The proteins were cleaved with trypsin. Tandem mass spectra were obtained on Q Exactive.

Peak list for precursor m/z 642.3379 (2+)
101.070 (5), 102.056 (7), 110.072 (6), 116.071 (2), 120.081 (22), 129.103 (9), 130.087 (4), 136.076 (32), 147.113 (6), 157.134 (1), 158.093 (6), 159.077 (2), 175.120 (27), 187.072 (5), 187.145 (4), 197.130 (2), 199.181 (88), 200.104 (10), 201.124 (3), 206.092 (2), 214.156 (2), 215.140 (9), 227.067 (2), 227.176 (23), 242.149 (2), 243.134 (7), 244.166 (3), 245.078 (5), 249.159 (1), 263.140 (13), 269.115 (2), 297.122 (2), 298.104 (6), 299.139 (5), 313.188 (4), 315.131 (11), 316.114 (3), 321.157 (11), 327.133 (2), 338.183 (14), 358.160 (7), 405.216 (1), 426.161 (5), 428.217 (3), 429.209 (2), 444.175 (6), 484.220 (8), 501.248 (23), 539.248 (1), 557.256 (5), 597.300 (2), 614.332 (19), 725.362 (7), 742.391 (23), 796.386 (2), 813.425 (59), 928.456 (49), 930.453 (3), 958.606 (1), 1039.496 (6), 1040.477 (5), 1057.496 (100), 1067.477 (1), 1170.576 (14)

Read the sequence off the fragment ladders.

The uncharged mass of the precursor at m/z 642.3379 (2+) is 1282.661 Da.

y ladder as read from the C-terminus, with water plus a proton (19.018) as the base:
y1 175.120: +156.102 = R
y2 338.183: +163.063 = Y
y3 501.248: +163.065 = Y
y4 614.332: +113.084 = L/I
y5 742.391: +128.059 = Q
y6 813.425: +71.034 = A
y7 928.456: +115.031 = D
y8 1057.496: +129.040 = E
y9 1170.576: +113.080 = L/I
From the final y ion to the full peptide (MH+): 113.09 = L/I

So the match is LLEDAQLYYR, and its mass works out to 1282.656 Da. The masses do not tell L from I, so that choice is not read from the ladders.

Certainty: 99%
Peak labels:
mz,ion
101.070,Imm-Q
102.056,Imm-E
136.076,Imm-Y
158.093,y1-17
159.077,internal DA-28
175.120,y1
187.072,internal DA
199.181,a2
200.104,internal AQ
214.156,internal QL-28
215.140,internal LE-28
227.067,internal ED-18
227.176,b2
242.149,internal QL
243.134,internal LE
245.078,internal ED
298.104,internal EDA-18
299.139,internal YY-28
313.188,internal AQL
315.131,internal DAQ
316.114,internal EDA
321.157,y2-17
327.133,internal YY
338.183,y2
358.160,internal LED
405.216,internal QLY
428.217,internal DAQL
444.175,internal EDAQ
484.220,y3-17
501.248,y3
597.300,y4-17
614.332,y4
725.362,y5-17
742.391,y5
813.425,y6
928.456,y7
1039.496,y8-18
1040.477,y8-17
1057.496,y8
1170.576,y9